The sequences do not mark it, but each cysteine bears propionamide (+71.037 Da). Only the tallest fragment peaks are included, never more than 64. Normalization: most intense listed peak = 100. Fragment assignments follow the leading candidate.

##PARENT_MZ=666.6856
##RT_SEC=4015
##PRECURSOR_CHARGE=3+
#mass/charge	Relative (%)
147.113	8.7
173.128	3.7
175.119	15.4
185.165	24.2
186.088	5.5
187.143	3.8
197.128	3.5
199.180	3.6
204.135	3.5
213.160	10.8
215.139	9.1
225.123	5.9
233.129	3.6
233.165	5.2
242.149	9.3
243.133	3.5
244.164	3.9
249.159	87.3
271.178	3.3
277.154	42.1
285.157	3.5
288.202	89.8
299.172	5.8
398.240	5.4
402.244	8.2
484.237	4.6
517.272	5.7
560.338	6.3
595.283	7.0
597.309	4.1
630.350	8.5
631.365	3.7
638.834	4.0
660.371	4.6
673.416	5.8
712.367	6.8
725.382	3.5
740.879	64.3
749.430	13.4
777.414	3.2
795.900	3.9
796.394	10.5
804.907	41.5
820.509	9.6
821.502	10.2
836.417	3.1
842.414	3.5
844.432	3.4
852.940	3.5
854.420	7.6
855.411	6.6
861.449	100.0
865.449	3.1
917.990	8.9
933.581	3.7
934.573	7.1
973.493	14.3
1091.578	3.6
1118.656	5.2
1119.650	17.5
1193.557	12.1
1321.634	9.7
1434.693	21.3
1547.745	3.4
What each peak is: 175.119 = y_1 +R; 288.202 = y_2 +L; 660.371 = y_6; 973.493 = y_9 +PSE; 638.834 = y_11^2+ +FR; 712.367 = y_12^2+ +F; 740.879 = y_13^2+ +G; 804.907 = y_14^2+ +Q; 861.449 = y_15^2+ +L; 917.990 = y_16^2+ +I; 277.154 = b_2 +YI; 271.178 = y_2-NH3; 795.900 = y_14-H2O^2+; 796.394 = y_14-NH3^2+; 852.940 = y_15-NH3^2+; 249.159 = a_2; 186.088 = int(QG); 242.149 = int(LQ); 299.172 = int(LQG)
First choice: YILQGFFRPSETVGDLR
Confidence: 99%
Precursor error: -1.0 ppm
Matched intensity: 63%
Cleavages seen: 10 of 16
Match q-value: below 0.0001
Source protein: Tether containing UBX domain for GLUT4 (ASPSCR1, A5PK76)
Protein positions: 399-415
Species: Bos taurus
Precursor neutral mass: 1997.035 Da

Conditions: The sample was prepared from Bos taurus. Protease for the digest: trypsin. Spectra from Q Exactive HF.